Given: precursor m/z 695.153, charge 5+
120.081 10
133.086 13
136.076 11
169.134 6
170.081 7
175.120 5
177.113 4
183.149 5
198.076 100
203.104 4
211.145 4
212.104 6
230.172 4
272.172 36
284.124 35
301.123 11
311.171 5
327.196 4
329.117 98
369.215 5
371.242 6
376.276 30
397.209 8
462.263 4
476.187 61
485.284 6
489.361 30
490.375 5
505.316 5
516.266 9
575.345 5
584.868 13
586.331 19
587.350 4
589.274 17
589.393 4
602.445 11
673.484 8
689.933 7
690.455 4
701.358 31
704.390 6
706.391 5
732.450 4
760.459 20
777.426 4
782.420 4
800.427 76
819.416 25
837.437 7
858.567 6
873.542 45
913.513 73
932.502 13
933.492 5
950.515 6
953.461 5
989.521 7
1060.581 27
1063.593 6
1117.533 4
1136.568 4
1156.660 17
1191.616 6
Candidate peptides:
1. (+229.16)-TMLEDLGM(+15.99)DDEGDDDPVPLPNVNAAILK(+229.16) [firm, 99%]
Modified residues: a TMT 6/10/11-plex tag on the N-terminus, oxidation on M8 and a TMT 6/10/11-plex tag on K28
Formula: C143[13C]8H245N33[15N]2O53S2
Calculated mass: 3470.7202 Da
Matched intensity: 17%
Cleavages seen: 14 of 27
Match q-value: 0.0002
Observed mass: 3470.729 Da
Order not fixed by the main ion series: T1-M2, D9-V17, P18-L19, P20-V22, N23-A24
Fragment matches: 230.172: cleaved tag, 376.276: y_1, 462.263: b_2, 489.361: y_2, 575.345: b_3, 584.868: y_9^2+, 602.445: y_3, 673.484: y_4, 689.933: y_11^2+, 704.390: b_4, 819.416: b_5, 858.567: y_6, 932.502: b_6, 989.521: b_7, 1136.568: b_8

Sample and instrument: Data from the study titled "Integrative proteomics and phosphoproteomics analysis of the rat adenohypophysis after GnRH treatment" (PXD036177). Species sampled: Rattus norvegicus. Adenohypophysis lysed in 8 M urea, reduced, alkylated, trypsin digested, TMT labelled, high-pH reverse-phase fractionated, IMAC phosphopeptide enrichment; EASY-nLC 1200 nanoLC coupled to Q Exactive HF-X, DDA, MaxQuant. Sample details: material: adenohypophysis; multiplexed conditions: negative control and GnRH (gonadorelin) treated. Digestion was done with trypsin. Fragmentation | HCD.